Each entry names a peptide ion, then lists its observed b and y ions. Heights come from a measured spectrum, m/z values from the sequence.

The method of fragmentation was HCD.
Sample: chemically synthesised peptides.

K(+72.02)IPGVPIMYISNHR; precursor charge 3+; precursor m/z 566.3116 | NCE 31
175.12 (715) "y1+", 257.13 (68) "y4++", 312.18 (63) "y2+", 314.21 (333) "b2+", 332.71 (47) "b6++",
411.26 (5) "b3+", 426.22 (124) "y3+", 454.77 (49) "b8++", 460.72 (87) "y7++", 513.25 (367) "y4+",
517.27 (16) "y8++", 565.79 (1000) "y9++", 615.33 (164) "y10++", 626.34 (283) "y5+", 636.36 (77) "b11++",
643.84 (19) "y11++", 664.40 (15) "b6+", 692.36 (167) "y12++", 693.38 (162) "b12++", 777.49 (32) "b7+",
789.40 (449) "y6+", 908.53 (86) "b8+", 920.44 (363) "y7+", 1033.52 (7) "y8+", 1130.58 (135) "y9+"

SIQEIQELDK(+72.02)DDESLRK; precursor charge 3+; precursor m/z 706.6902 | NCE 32
147.11 (1000) "y1+", 201.12 (567) "b2+", 329.18 (734) "b3+", 374.20 (136) "y6++", 416.30 (122) "y3+",
431.72 (34) "y7++", 458.22 (421) "b4+", 503.33 (167) "y4+", 531.77 (193) "y8++", 571.31 (30) "b5+",
589.29 (512) "y9++", 632.37 (332) "y5+", 645.83 (539) "y10++", 699.37 (76) "b6+", 710.35 (399) "y11++",
747.40 (136) "y6+", 774.38 (654) "y12++", 830.92 (257) "y13++", 862.43 (244) "y7+", 895.44 (420) "y14++",
908.43 (44) "b15++", 959.47 (365) "y15++", 1062.54 (281) "y8+", 1177.57 (453) "y9+", 1290.65 (33) "y10+",
1419.70 (256) "y11+", 1547.75 (25) "y12+", 1660.84 (40) "y13+"

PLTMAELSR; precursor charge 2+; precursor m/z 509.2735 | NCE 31
175.12 (307) "y1+", 211.14 (368) "b2+", 262.15 (29) "y2+", 288.16 (3) "y5++", 312.19 (155) "b3+",
375.24 (70) "y3+", 404.21 (5) "y7++", 443.23 (39) "b4+", 460.75 (5) "y8++", 504.28 (125) "y4+",
514.27 (27) "b5+", 575.31 (254) "y5+", 643.31 (82) "b6+", 706.36 (332) "y6+", 807.40 (1000) "y7+",
920.49 (298) "y8+"

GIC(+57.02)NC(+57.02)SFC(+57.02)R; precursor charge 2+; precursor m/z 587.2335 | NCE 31
171.11 (268) "b2+", 175.12 (500) "y1+", 285.13 (53) "y4++", 331.14 (144) "b3+", 335.15 (381) "y2+",
365.14 (49) "y5++", 445.19 (19) "b4+", 482.22 (378) "y3+", 502.18 (241) "y7++", 569.25 (710) "y4+",
605.22 (19) "b5+", 729.28 (691) "y5+", 839.32 (10) "b7+", 843.32 (851) "y6+", 1003.35 (1000) "y7+",
1116.44 (7) "y8+"

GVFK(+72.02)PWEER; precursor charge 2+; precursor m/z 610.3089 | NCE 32
157.10 (377) "b2+", 175.12 (74) "y1+", 304.16 (277) "y2+", 310.15 (1) "y4++", 358.67 (65) "y5++",
394.21 (1) "b6++", 433.20 (24) "y3+", 458.73 (55) "y6++", 458.73 (55) "b7++", 504.28 (25) "b4+",
532.26 (9) "y7++", 601.33 (8) "b5+", 619.28 (35) "y4+", 716.34 (1000) "y5+", 916.45 (114) "y6+",
916.46 (114) "b7+", 1045.50 (1) "b8+", 1063.52 (132) "y7+", 1162.59 (1) "y8+"

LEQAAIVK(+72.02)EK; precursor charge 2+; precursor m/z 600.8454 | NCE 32
147.11 (137) "y1+", 243.13 (792) "b2+", 276.16 (157) "y2+", 344.72 (29) "y5++", 371.19 (386) "b3+",
380.23 (41) "y6++", 415.75 (5) "y7++", 442.23 (175) "b4+", 463.27 (1) "b8++", 476.27 (700) "y3+",
479.78 (31) "y8++", 513.27 (126) "b5+", 575.34 (1000) "y4+", 626.35 (47) "b6+", 688.42 (628) "y5+",
725.42 (6) "b7+", 759.46 (870) "y6+", 830.50 (857) "y7+", 958.56 (542) "y8+", 1087.60 (106) "y9+"

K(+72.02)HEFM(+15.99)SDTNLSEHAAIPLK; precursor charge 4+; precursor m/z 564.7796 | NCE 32
147.11 (1000) "y1+", 260.20 (119) "y2+", 307.65 (72) "b4++", 338.18 (456) "b2+", 357.25 (845) "y3+",
375.24 (92) "y7++", 381.17 (220) "b5++", 424.68 (50) "b6++", 431.91 (23) "y12+++", 439.76 (37) "y8++",
460.20 (5) "b11+++", 467.22 (297) "b3+", 470.33 (80) "y4+", 482.20 (44) "b7++", 483.27 (212) "y9++",
503.22 (12) "b12+++", 532.72 (14) "b8++", 539.82 (115) "y10++", 541.37 (21) "y5+", 548.28 (18) "y15+++",
596.84 (151) "y11++", 597.30 (4) "y16+++", 612.41 (126) "y6+", 614.29 (739) "b4+", 646.28 (74) "b10++",
647.36 (324) "y12++", 704.88 (39) "y13++", 748.39 (224) "y14++", 749.47 (67) "y7+", 761.33 (144) "b5+",
848.36 (41) "b6+", 878.51 (112) "y8+", 893.89 (28) "b15++", 963.39 (12) "b7+", 965.54 (240) "y9+",
1064.44 (8) "b8+", 1078.63 (38) "y10+", 1178.48 (8) "b9+"

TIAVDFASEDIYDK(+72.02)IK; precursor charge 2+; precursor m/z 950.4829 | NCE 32
215.14 (397) "b2+", 286.18 (912) "b3+", 460.31 (1000) "y3+", 851.49 (616) "y6+", 877.43 (704) "b15++",
966.51 (467) "y7+", 1182.59 (778) "y9+", 1400.69 (657) "y11+", 1515.72 (223) "y12+"

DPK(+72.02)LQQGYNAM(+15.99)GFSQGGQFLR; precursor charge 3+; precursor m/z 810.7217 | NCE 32
175.12 (962) "y1+", 213.09 (149) "b2+", 288.20 (538) "y2+", 403.22 (145) "y7++", 413.20 (444) "b3+",
435.27 (71) "y3+", 446.74 (111) "y8++", 526.29 (357) "b4+", 558.77 (209) "b9++", 594.29 (125) "b10++",
620.35 (41) "y5+", 667.81 (1000) "b11++", 677.37 (249) "y6+", 782.40 (139) "b6+", 805.43 (198) "y7+",
839.43 (295) "b7+", 892.46 (507) "y8+", 952.94 (72) "y17++", 998.45 (151) "b18++", 1002.49 (119) "b8+",
1009.48 (18) "y18++", 1039.53 (87) "y9+", 1096.55 (257) "y10+", 1109.54 (76) "y19++", 1243.59 (133) "y11+",
1334.60 (32) "b11+", 1428.67 (74) "y13+"

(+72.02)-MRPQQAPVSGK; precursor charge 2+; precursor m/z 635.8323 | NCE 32
147.11 (1000) "y1+", 204.13 (438) "y2+", 291.17 (730) "y3+", 357.17 (73) "b5++", 360.17 (253) "b2+",
392.69 (19) "b6++", 456.25 (39) "y9++", 487.29 (307) "y5+", 490.75 (33) "b8++", 534.30 (23) "y10++",
562.78 (10) "b10++", 585.28 (112) "b4+", 686.38 (11) "y7+", 713.34 (143) "b5+", 784.38 (701) "b6+",
881.43 (13) "b7+", 911.49 (26) "y9+", 980.50 (379) "b8+", 1067.53 (185) "b9+", 1124.55 (45) "b10+"